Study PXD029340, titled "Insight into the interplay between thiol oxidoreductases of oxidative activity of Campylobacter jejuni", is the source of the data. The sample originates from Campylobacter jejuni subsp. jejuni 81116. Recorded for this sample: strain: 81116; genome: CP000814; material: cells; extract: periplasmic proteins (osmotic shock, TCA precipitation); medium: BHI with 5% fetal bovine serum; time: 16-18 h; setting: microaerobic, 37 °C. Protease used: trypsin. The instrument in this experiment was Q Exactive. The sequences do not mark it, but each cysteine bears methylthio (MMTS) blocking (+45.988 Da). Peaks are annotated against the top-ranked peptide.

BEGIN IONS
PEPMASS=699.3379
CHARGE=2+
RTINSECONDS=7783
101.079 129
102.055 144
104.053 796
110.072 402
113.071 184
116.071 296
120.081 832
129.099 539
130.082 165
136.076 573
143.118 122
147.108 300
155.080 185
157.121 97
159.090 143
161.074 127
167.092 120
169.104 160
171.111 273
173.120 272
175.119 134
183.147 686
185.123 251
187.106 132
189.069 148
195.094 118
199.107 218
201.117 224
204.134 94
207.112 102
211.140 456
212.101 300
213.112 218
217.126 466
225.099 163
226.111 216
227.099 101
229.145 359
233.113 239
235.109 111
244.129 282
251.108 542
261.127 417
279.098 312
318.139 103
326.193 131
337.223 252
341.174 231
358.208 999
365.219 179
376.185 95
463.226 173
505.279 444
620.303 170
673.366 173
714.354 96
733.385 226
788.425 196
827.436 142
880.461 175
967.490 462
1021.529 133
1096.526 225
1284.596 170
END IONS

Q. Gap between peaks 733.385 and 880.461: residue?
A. With a residue mass of 147.068, phenylalanine (F) matches the gap of 147.076.

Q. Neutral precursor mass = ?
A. First m/z − 1.00728, then × 2: 1396.661 Da.

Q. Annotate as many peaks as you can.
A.
  358.208 y3 +PNK
  505.279 y4 +F
  620.303 y5 +D
  733.385 y6 +L
  880.461 y7 +F
  967.490 y8 +S
  1096.526 y9 +E
  1284.596 y11 +GM
  171.111 b2 +LG
  244.129 y2-NH3
  143.118 a2
  376.185 internal-FLD
  102.055 E immonium
  104.053 M immonium
  120.081 F immonium

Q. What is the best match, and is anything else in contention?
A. LGMESFLDFPNK (0.99)

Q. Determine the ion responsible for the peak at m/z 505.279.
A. m/z 505.279 is y4: the last 4 residues (FPNK), charge 1+.